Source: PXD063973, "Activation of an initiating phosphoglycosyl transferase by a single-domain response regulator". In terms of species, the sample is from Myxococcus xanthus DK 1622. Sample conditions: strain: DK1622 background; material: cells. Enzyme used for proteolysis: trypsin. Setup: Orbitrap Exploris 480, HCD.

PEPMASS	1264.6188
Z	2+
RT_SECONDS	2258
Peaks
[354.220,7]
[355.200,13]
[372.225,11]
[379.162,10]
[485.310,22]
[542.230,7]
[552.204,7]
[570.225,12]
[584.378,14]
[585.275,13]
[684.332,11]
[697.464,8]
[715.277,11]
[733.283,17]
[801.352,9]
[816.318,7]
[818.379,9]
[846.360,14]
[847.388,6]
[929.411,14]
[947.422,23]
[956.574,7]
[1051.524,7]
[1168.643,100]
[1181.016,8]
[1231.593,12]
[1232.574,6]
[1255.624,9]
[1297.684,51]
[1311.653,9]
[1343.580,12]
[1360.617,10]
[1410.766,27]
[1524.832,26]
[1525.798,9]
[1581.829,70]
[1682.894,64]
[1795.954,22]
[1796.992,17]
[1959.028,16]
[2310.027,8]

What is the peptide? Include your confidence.
GSDFYYLTGNLEPDC[Carbamidomethyl]VLVLQPK
Confidence in the match: 0.99

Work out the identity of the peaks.
355.200 (y3-NH3+), 372.225 (y3+), 485.310 (y4+), 542.230 (a5+), 552.204 (b5-H2O+), 570.225 (b5+), 584.378 (y5+), 585.275 (int(PDC[Carbamidomethyl]VL)), 697.464 (y6+), 715.277 (b6-H2O+), 733.283 (b6+), 818.379 (a7+), 846.360 (b7+), 929.411 (b8-H2O+), 947.422 (b8+), 956.574 (y8+), 1168.643 (y10+), 1255.624 (parent-H2O++), 1297.684 (y11+), 1343.580 (b12-NH3+), 1360.617 (b12+), 1410.766 (y12+), 1524.832 (y13+), 1581.829 (y14+), 1682.894 (y15+), 1795.954 (y16+), 1959.028 (y17+)

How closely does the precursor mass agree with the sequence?
We calculate m/z 1264.6225, so the error is -2.9 ppm.

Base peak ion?
The peak at m/z 1168.643 comes from y10+, that is, the last 10 residues (PDCVLVLQPK), charge 1+.

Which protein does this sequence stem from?
Xaa-Pro aminopeptidase (pepP, Q1DAR8), residues 110 to 131.

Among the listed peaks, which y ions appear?
y3, y4, y5, y6, y8, y10, y11, y12, y13, y14, y15, y16 and y17.